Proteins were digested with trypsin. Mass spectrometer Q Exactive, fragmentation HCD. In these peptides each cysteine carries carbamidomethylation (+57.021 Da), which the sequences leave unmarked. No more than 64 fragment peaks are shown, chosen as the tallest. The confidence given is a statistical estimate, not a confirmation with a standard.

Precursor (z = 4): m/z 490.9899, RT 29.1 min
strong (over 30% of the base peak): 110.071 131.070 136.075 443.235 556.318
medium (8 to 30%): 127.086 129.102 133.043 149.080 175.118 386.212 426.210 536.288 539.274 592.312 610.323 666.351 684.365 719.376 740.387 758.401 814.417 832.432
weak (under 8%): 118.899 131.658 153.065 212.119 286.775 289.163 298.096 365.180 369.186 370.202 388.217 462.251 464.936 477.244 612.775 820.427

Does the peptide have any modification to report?
No, there is none to report.

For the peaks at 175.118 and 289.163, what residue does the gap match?
Observed difference: 114.045. Matching residue: asparagine (N). Residue mass: 114.043.

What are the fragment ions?
110.071 (immonium H) | 133.043 (immonium C(cam)) | 136.075 (immonium Y) | 175.118 (y1) | 289.163 (y2) | 298.096 (CH internal) | 369.186 (y3-NH3) | 386.212 (y3) | 426.210 (y4-NH3) | 443.235 (y4) | 539.274 (b4) | 556.318 (y5) | 612.775 (b10-H2O^2) | 719.376 (y6) | 820.427 (y7)

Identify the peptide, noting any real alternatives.
KICHPHAHCTYLGPNR
Reliability: very strong
Next best: nothing close